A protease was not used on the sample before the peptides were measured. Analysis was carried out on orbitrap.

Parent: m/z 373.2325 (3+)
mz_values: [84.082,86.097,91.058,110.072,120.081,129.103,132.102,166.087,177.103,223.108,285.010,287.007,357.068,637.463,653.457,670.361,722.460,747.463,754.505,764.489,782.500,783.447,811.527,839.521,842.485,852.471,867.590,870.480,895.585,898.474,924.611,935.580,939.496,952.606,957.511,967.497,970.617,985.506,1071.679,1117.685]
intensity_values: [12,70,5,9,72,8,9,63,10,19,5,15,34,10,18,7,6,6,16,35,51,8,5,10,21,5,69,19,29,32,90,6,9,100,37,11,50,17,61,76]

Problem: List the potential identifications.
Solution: RRVLKELGF, 0.99

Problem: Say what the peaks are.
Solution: 84.082 imm K-NH3; 86.097 imm L/I; 120.081 imm F; 166.087 y1; 223.108 y2; 653.457 b5; 754.505 a6; 764.489 b6-H2O; 782.500 b6; 867.590 a7; 895.585 b7; 924.611 a8; 935.580 b8-NH3; 952.606 b8; 1117.685 parent

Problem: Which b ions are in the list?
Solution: b5, b6, b7 and b8.